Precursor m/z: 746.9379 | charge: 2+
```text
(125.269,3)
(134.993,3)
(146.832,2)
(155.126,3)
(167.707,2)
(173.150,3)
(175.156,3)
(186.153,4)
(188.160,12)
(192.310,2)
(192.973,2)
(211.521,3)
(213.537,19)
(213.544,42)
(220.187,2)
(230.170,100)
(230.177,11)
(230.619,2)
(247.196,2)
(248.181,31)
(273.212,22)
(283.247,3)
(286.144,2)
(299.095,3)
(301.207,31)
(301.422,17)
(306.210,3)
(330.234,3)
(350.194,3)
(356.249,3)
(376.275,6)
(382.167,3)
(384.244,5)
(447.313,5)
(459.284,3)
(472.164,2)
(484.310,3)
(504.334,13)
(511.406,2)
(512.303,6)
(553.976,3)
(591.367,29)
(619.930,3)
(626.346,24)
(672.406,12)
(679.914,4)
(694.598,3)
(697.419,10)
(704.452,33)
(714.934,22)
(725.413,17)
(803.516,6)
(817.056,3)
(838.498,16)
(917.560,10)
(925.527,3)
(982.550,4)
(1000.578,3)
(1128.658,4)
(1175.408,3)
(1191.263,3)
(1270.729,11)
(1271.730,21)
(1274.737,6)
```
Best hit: (+229.16)-AM(+15.99)QNVLSGK(+229.16)A
Reliability: strong
Monoisotopic mass: 1491.8485 Da; Mass error: +8.5 ppm; Share of listed intensity explained: 55%; Cleavages seen: 7 of 9; Protein: NADH dehydrogenase [ubiquinone] 1 alpha subcomplex subunit 2 (Ndufa2, Q9CQ75); Location: 90-99; Species: Mus musculus; Stretches of unproven order: M2-Q3, K9-A10
Annotation:
tag ion	230.170
y5	704.452
b1	301.207
y4	591.367
b4-64	626.346
a1	273.212
precursor-64^2	714.934
b5-64	725.413
b6-64	838.498
y3	504.334
y7	917.560
y6	803.516
b3-64	512.303
b2-64	384.244
y2	447.313
y9-64	1128.658
b8-64	982.550
y7^2	459.284
b7-64	925.527

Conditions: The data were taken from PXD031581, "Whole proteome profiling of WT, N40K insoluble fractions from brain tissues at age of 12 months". Sample: Mus musculus. Protease: trypsin. Setup: Q Exactive HF, HCD.